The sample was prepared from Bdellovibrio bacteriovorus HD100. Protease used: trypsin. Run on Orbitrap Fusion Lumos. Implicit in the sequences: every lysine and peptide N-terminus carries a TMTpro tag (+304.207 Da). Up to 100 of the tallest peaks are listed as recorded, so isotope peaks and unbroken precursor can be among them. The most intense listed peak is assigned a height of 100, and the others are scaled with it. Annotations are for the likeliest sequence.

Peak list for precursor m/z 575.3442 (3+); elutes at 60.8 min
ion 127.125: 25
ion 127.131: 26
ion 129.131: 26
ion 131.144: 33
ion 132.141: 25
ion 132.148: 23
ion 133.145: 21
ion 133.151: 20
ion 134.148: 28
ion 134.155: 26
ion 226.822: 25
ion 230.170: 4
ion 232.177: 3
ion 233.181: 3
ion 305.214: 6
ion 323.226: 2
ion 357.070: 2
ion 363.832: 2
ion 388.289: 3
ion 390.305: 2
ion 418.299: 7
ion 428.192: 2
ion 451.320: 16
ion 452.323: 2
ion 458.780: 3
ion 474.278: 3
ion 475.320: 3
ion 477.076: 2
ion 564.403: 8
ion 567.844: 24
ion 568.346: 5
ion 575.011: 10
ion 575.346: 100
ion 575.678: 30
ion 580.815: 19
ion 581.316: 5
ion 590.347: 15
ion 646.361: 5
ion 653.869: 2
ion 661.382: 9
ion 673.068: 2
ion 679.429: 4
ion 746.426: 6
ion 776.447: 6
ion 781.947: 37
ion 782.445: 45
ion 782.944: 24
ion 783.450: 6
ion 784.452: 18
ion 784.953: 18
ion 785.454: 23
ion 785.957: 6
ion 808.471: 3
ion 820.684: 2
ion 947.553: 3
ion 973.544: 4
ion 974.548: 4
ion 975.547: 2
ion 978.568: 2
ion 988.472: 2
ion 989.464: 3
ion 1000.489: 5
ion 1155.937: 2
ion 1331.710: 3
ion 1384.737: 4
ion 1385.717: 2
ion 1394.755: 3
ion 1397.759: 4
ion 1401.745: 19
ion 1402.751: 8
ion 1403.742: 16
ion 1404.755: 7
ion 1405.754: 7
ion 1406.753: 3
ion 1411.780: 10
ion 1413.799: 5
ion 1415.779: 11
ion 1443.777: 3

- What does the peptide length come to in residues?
  Peptide length = 10 residues.

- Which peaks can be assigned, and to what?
  451.32 is y1, 564.40 is y2, 679.43 is y3, 808.47 is y4, 567.84 is y7 2+, 653.87 is y9 2+, 418.30 is b1, 475.32 is b2, 590.35 is b3, 661.38 is b4, 458.78 is b6 2+, 580.82 is b8 2+, 947.55 is y5-NH3, 474.28 is y5-NH3 2+, 390.31 is a1, 575.35 is precursor 3+, 305.21 is cleaved tag, 127.13 is tag reporter, 127.13 is tag reporter, 129.13 is tag reporter, 131.14 is tag reporter, 132.14 is tag reporter, 132.15 is tag reporter, 133.15 is tag reporter, 133.15 is tag reporter, 134.15 is tag reporter, 134.16 is tag reporter, 452.32 is y1 13C, 568.35 is y7 2+ 13C, 575.68 is precursor 3+ 13C, 581.32 is b8 2+ 13C

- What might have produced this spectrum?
  LGDAVREDLK (prob. 99%)

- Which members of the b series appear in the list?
  b1, b2, b3, b4, b6 and b8.

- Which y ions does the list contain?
  y1, y2, y3, y4, y7 and y9.